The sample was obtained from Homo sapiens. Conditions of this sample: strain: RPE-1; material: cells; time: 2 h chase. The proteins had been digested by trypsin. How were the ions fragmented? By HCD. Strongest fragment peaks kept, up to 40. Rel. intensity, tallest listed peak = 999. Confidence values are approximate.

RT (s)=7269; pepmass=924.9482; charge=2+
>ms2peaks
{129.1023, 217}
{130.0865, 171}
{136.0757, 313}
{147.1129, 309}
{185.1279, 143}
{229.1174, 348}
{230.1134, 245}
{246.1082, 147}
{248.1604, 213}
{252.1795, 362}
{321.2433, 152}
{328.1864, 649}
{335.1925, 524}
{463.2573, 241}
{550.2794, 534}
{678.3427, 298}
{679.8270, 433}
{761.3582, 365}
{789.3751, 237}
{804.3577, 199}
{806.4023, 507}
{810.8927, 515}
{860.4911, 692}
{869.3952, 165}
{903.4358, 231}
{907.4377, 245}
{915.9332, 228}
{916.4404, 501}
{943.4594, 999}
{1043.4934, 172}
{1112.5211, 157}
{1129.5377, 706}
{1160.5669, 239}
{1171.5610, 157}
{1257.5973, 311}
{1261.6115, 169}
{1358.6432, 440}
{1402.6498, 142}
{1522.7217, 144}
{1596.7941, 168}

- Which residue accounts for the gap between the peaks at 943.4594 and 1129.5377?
  They sit 186.0783 apart, and that matches tryptophan (W) (residue mass 186.0793).

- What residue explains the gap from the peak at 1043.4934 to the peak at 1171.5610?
  gap=128.0676; residue=glutamine (Q); residue mass=128.0586

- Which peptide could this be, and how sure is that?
    LDVYTQWHQQSQSTK [firm]

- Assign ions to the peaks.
  y1-H2O at 129.10; y1-NH3 at 130.09; Y immonium at 136.08; y1 at 147.11; b2 at 229.12; internal TQ at 230.11; y2 at 248.16; b3 at 328.19; y3 at 335.19; y5 at 550.28; y6 at 678.34; y11++ at 679.83; y12++ at 761.36; y7-NH3 at 789.38; y7 at 806.40; y13++ at 810.89; p-NH3++ at 916.44; y8 at 943.46; b8 at 1043.49; y9-NH3 at 1112.52; y9 at 1129.54; b9 at 1171.56; y10 at 1257.60; y11 at 1358.64